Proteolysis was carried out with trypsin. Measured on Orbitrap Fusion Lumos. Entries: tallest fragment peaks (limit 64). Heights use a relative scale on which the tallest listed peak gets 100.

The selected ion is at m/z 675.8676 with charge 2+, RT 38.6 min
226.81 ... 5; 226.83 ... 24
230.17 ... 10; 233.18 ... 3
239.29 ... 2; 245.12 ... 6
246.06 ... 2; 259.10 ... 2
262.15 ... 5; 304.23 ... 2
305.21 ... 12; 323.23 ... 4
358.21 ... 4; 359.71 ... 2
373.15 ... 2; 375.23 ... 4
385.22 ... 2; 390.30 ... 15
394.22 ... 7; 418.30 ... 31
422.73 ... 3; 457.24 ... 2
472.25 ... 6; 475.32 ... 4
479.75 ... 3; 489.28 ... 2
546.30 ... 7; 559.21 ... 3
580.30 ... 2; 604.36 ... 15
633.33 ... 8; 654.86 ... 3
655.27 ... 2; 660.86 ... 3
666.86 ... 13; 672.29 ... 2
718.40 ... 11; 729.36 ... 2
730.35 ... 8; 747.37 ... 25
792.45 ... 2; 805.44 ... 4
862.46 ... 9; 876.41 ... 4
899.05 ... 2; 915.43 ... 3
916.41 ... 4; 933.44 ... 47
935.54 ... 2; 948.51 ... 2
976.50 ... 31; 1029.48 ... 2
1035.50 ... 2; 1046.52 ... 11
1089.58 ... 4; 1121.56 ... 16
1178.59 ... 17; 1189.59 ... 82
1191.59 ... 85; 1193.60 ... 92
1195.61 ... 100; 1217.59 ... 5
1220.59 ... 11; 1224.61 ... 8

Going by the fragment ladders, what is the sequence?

The 2+ precursor at m/z 675.8676 corresponds to a neutral mass of 1349.721 Da.

y-ion series, C-terminus onward, starting at 19.018 (water plus a proton):
y2 262.15: +243.13 = a mass that would fit R + S
y3 375.23: +113.08 = L/I
y4 489.28: +114.05 = N
y5 546.30: +57.02 = G
y6 633.33: +87.03 = S
y7 747.37: +114.04 = N
y8 876.41: +129.04 = E
y9 933.44: +57.03 = G
Beyond the last y ion, up to the whole peptide (MH+): 417.29 = L/I with the terminal +304.21

b ladder, starting at 1.007 for a proton, read from the N-terminus:
b1 418.30: +417.29 = L/I with the terminal +304.21
b2 475.32: +57.02 = G
b3 604.36: +129.04 = E
b4 718.40: +114.04 = N
b5 805.44: +87.04 = S
b6 862.46: +57.02 = G
b7 976.50: +114.04 = N
b8 1089.58: +113.08 = L/I
Delta mass, final b ion to full peptide (MH+ minus water): 243.14 = a mass that would fit R + S

So far the sequence reads (tmtpro)-LGENSGNL(243.13 Da), with masses in place of the unread parts. L stands for leucine or isoleucine, which have the same mass.

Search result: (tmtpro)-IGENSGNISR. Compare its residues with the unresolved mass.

- SR: calculated 243.133, observed 243.13
Its calculated mass is 1349.722 Da, and the precursor gives 1349.721.

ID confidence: 0.99
Interpreted peaks:
* 245.12 = y2-NH3
* 259.10 = NSG internal
* 262.15 = y2
* 305.21 = tag ion
* 358.21 = y3-NH3
* 373.15 = NSGN internal
* 375.23 = y3
* 390.30 = a1
* 418.30 = b1
* 472.25 = y4-NH3
* 475.32 = b2
* 489.28 = y4
* 546.30 = y5
* 604.36 = b3
* 633.33 = y6
* 666.86 = parent-H2O²⁺
* 718.40 = b4
* 729.36 = y7-H2O
* 730.35 = y7-NH3
* 747.37 = y7
* 805.44 = b5
* 862.46 = b6
* 876.41 = y8
* 915.43 = y9-H2O
* 916.41 = y9-NH3
* 933.44 = y9
* 976.50 = b7
* 1089.58 = b8